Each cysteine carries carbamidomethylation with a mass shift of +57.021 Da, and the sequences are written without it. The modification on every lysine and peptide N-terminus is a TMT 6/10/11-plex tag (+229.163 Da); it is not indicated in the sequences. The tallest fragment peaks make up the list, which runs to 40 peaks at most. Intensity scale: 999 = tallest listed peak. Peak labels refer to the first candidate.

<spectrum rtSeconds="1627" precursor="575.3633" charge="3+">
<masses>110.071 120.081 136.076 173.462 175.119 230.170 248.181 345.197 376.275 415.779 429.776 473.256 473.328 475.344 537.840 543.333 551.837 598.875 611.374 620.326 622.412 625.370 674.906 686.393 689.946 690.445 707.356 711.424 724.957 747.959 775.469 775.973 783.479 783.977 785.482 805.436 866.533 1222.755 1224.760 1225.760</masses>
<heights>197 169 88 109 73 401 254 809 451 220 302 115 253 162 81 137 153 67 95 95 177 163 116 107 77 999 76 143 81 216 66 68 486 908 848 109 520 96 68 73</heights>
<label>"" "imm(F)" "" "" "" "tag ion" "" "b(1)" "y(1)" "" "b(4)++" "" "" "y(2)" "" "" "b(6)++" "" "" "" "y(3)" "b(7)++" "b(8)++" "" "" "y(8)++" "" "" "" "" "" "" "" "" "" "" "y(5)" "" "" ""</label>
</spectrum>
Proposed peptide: N[Deamidated]GKVPFFVK (almost certain, 98%)
PTMs: deamidation on N1; Calculated monoisotopic mass: 1723.0641 Da; Precursor error: +2.3 ppm; From protein: Cysteine-rich secretory protein LCCL domain-containing 2 (CRISPLD2, Q9H0B8); Neutral mass: 1723.068 Da; Order not shown by the fragments: G2-V4, P5-F6

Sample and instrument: Sampled organism(s): Homo sapiens. Sample details: material: sperm from semen; clinical group: normal. Peptides were produced with trypsin as the protease. Instrument used: Orbitrap Fusion. Fragmentation used: HCD.